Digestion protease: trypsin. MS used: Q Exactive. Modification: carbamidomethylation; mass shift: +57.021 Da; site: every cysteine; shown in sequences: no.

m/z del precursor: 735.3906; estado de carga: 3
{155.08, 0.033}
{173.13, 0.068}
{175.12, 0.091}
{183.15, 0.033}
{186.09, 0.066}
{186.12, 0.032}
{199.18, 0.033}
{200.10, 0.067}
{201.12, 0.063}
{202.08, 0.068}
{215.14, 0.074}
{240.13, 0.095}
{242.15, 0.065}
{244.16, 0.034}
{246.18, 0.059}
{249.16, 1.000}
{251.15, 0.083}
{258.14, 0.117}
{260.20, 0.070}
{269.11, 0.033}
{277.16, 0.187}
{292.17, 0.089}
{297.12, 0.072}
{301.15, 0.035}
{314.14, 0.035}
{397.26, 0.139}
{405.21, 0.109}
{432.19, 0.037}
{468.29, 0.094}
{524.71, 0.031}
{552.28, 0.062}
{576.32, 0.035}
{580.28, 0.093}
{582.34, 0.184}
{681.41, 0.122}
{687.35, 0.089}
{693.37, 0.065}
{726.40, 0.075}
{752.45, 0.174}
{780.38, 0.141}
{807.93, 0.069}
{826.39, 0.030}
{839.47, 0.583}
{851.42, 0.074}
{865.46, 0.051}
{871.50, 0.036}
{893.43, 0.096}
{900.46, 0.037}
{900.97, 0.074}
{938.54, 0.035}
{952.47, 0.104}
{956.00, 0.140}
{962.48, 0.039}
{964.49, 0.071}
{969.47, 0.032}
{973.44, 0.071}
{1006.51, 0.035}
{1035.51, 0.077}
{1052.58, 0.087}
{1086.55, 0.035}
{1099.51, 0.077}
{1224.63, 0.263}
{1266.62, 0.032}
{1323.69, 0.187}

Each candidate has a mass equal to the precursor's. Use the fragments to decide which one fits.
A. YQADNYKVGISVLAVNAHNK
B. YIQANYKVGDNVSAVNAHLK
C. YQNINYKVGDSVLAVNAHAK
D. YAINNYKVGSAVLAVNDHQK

(B)
Matched b and y ions by option: 1 for A, 18 for B, 0 for C and 0 for D.

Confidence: secure
Marked peaks:
ion	m/z
a2	249.16
y8	839.47
y12	1224.63
b2	277.16
y13	1323.69
y5	582.34
y7	752.45
y18-NH3++	956.00
y3	397.26
y6	681.41
int(VSA)	258.14
b3	405.21
int(VSA-H2O)	240.13
y4	468.29
int(YK)	292.17
y10	1052.58
int(HL)	251.15
y14++	726.40
y18++	964.49
y2	260.20
y15++	807.93
int(QA)	200.10
int(AN)	186.09
int(IQ)	242.15
y17++	900.46
int(NVS)	301.15
y9	938.54
int(QAN)	314.14
b11	1266.62